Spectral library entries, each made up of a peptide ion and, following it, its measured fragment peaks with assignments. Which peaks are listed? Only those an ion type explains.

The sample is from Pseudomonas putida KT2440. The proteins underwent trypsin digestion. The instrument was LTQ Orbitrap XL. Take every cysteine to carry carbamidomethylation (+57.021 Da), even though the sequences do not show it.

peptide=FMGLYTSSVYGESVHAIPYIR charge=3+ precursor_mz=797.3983
175.118 13 "y1"
251.121 76 "a2"
279.115 32 "b2"
336.136 82 "b3"
548.318 100 "y4"
661.404 14 "y5"
702.866 17 "y12++"
732.438 25 "y6"
839.436 17 "y15++"
869.499 36 "y7"
889.955 32 "y16++"
971.483 32 "y17++"
1055.584 9 "y9"
1241.666 30 "y11"
1404.721 43 "y12"
Confidence in the match: 0.99

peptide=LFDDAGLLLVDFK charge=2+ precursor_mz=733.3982
120.081 96 "immonium F"
129.102 9 "y1-H2O"
147.113 9 "y1"
233.164 100 "a2"
261.159 21 "b2"
294.180 24 "y2"
376.186 9 "b3"
378.131 10 "FDD internal"
409.206 22 "y3"
508.276 19 "y4"
621.361 15 "y5"
904.553 29 "y8"
975.584 9 "y9"
1090.623 9 "y10"
1205.632 48 "y11"
Confidence in the match: 0.99